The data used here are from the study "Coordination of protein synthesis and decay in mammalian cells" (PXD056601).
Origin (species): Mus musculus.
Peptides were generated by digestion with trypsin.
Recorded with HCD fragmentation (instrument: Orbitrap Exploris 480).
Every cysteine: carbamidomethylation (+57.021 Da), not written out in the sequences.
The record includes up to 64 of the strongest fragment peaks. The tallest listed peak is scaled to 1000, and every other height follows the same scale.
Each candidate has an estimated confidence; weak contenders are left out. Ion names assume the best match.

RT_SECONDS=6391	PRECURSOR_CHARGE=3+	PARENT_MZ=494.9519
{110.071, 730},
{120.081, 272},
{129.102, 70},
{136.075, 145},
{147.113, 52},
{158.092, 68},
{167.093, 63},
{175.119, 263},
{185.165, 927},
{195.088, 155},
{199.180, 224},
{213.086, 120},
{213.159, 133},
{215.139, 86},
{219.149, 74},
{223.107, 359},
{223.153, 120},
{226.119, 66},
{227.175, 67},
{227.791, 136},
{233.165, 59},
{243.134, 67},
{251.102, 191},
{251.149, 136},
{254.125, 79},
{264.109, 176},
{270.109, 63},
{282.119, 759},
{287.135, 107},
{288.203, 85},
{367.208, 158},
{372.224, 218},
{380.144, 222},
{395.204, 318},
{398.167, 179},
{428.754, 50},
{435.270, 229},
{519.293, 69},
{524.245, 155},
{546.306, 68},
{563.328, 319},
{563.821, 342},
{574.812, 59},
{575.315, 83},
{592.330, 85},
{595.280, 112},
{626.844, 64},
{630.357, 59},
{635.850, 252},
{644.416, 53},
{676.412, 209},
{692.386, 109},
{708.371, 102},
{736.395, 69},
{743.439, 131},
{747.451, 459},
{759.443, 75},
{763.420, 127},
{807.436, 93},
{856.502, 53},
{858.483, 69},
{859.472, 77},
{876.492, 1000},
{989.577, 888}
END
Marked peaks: immonium H 110.071, immonium F 120.081, y1-NH3 158.092, internal-GH-CO 167.093, y1 175.119, a2 185.165, internal-GH 195.088, b2 213.159, internal-LE-CO 215.139, internal-HL-CO 223.153, internal-LE 243.134, internal-HL 251.149, internal-SGH-H2O 264.109, internal-SGH 282.119, y2 288.203, internal-ISGH 395.204, y3 435.270, y4-NH3 546.306, y4 563.328, y9(2+) 563.821, y10(2+) 592.330, y11-H2O(2+) 626.844, y11(2+) 635.850, y5 676.412, y12(2+) 692.386, b7 736.395, y6 747.451, b8 807.436, y7-H2O 858.483, y7-NH3 859.472, y7 876.492, y8 989.577
Suggested sequence: VISGHLEALQFLR
Certainty: 99%
Backbone bonds with an ion: 12 of 12; Taxon: Mus musculus; Neutral mass: 1481.834 Da; Residues whose order the peaks leave open: none